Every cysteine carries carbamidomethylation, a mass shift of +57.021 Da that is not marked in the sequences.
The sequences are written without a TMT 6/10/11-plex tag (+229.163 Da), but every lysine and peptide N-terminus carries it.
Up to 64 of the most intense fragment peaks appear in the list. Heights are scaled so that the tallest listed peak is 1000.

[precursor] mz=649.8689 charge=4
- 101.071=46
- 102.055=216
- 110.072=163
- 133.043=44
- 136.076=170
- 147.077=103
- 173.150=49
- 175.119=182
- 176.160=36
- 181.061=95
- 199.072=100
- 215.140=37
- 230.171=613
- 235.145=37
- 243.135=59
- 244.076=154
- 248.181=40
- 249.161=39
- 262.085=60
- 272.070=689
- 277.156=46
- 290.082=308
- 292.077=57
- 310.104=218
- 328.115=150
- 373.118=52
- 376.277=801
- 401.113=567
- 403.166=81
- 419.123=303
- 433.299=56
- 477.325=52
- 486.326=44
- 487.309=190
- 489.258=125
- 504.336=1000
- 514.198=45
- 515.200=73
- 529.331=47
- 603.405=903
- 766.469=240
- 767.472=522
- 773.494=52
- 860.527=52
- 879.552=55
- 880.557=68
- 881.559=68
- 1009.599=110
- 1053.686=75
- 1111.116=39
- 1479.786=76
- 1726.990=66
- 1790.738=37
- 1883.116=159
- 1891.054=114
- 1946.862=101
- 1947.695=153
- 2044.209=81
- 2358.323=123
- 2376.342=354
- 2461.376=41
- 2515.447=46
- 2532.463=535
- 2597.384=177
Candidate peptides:
- NGM(ox)VLKPHFHKDWQR: 60%
Precursor neutral mass: 2595.446 Da
Peak labels:
230.17 intact tag
175.12 y1
110.07 Imm-H
489.26 y3
2044.21 b12-CH4SO
1479.79 y9
1053.69 b6-CH4SO
101.07 Imm-Q

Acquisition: This one is from Homo sapiens. Experimental condition: strain: iPSC line with NKX2-1 GFP and SFTPC tdTomato reporters; material: iPSC-derived alveolar epithelial type 2 cells; genotype: doxycycline-inducible KRAS G12D in AAVS1; extract: whole proteome; tmt mix: doxycycline vs vehicle. The sample was digested using trypsin. Instrument for these spectra: Q Exactive HF-X. These are deconvoluted peaks, so an ion of higher charge, the precursor included, can appear at its 1+ m/z.